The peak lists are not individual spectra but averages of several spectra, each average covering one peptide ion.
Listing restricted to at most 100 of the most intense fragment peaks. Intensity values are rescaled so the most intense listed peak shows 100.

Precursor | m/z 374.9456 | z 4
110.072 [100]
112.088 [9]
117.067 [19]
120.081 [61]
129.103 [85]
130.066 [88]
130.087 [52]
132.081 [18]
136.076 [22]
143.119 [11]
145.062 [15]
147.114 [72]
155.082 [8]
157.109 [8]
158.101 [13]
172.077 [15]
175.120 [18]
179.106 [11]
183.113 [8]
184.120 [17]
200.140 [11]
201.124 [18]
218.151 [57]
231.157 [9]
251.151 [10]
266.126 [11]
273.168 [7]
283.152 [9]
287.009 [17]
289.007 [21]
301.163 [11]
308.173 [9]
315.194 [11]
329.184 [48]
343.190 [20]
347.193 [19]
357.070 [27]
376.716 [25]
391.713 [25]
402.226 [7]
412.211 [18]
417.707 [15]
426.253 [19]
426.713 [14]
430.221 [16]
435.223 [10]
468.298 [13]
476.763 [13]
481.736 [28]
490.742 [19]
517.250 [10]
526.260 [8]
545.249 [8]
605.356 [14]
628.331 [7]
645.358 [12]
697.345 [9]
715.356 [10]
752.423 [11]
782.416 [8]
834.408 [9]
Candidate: RWSDGLHQAVEAK
Certainty: 99%
Modified residues: none
Molecular formula: C65H101N21O20
Share of listed intensity explained: 60%
Source protein: Protein translocase subunit SecA (secA, P10408)
Residues the ladder does not order: R1-W2, G5-L6
Annotated peaks: 110.072 = imm. H, 112.088 = imm. R-NH3, 129.103 = y1-H2O+, 130.087 = y1-NH3+, 147.114 = y1+, 200.140 = y2-H2O+, 201.124 = y2-NH3+, 218.151 = y2+, 251.151 = int LH, 266.126 = int HQ, 308.173 = int GLH, 315.194 = a2+, 329.184 = y3-H2O+, 343.190 = b2+, 347.193 = y3+, 391.713 = y7++, 402.226 = a3+, 412.211 = b3-H2O+, 417.707 = b7-H2O++, 426.713 = b7++, 430.221 = b3+, 476.763 = y9++, 481.736 = b8-H2O++, 490.742 = b8++, 517.250 = b9-H2O++, 526.260 = b9++, 545.249 = b4+, 628.331 = y6-NH3+, 645.358 = y6+, 697.345 = b6-H2O+, 715.356 = b6+, 782.416 = y7+, 834.408 = b7-H2O+

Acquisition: Origin (species): Escherichia coli. Fragmentation was carried out by HCD.